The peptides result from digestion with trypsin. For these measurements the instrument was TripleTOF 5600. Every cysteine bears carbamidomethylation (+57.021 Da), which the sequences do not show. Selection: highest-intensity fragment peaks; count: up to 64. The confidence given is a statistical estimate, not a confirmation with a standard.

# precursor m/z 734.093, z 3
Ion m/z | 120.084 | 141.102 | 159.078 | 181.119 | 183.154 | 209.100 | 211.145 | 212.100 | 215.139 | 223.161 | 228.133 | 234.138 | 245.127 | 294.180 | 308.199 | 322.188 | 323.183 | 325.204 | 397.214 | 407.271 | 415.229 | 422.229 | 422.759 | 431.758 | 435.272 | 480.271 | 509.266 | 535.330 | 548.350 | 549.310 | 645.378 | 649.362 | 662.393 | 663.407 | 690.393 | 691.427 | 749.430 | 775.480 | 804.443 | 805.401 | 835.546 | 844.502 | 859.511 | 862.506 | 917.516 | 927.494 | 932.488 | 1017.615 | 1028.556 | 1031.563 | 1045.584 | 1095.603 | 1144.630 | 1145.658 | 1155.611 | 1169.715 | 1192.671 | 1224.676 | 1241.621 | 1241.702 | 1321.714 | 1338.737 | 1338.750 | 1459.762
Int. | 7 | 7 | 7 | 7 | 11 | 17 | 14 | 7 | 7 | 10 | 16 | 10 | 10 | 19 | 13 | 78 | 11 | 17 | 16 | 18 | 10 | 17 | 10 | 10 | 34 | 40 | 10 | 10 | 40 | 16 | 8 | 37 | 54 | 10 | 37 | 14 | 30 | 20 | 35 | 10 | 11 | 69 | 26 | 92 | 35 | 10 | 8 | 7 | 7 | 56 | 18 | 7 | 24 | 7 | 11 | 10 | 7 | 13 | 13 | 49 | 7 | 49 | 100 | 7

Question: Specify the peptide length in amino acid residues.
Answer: 19 residues.

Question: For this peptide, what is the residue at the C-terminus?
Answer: That is lysine (K).

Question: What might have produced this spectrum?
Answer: IAHILNLSPPLNLNPLWFK
ID confidence: almost certain, 99%
Other possibilities: none

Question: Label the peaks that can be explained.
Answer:
internal AH	209.100
internal PL	211.145
internal NP	212.100
internal LN	228.133
y2	294.180
b3	322.188
b6-NH3++	323.183
a4	407.271
b8-H2O++	422.759
b8++	431.758
b4	435.272
b5	548.350
b6-NH3	645.378
internal PPLNLN	649.362
b6	662.393
y5	690.393
b7	775.480
y6	804.443
b8-H2O	844.502
b8	862.506
y7	917.516
y8	1031.563
y9	1144.630
b11	1169.715
y10-NH3	1224.676
y10	1241.702
y11-NH3	1321.714
y11	1338.750